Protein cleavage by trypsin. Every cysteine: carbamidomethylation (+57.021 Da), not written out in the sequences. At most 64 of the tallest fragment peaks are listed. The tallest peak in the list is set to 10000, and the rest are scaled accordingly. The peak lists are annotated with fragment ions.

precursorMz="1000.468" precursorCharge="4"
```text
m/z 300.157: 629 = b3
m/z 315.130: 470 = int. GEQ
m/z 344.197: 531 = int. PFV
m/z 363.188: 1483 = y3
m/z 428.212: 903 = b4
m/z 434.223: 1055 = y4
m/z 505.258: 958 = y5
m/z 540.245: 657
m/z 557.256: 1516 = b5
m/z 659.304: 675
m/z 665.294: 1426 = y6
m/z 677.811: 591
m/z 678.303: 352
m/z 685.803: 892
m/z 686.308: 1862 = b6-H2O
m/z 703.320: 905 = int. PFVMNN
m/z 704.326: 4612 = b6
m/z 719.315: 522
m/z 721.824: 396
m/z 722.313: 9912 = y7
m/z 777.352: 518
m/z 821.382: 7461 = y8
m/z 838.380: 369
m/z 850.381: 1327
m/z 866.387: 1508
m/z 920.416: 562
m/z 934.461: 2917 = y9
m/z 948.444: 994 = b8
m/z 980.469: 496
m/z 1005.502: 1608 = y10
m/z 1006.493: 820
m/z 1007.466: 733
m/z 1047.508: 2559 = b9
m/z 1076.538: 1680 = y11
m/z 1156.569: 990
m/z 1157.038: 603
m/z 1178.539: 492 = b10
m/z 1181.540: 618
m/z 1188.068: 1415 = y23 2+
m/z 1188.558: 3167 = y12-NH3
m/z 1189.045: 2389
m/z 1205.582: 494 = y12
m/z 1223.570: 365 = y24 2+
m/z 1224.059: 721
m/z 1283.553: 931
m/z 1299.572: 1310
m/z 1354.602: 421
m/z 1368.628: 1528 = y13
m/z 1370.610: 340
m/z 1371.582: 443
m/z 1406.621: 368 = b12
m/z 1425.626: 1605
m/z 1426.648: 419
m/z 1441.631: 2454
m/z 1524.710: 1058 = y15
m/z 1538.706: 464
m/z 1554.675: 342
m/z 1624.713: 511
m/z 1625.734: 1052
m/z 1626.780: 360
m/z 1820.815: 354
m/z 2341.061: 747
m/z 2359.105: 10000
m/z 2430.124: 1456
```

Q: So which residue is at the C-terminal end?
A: Lysine, written K.

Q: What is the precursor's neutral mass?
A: 3997.843 Da, obtained as 4 × (m/z − 1.00728).

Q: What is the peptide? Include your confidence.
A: LGEQEFPFVMNNFAPPDM[+15.9949]VGHTGVYEAAIVGCAATDK, fairly high, 95%

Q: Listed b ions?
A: b3, b4, b5, b6, b8, b9, b10 and b12.

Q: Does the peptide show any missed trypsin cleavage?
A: Count: 0.

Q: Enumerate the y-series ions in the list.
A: y3, y4, y5, y6, y7, y8, y9, y10, y11, y12, y13, y15, y23 and y24.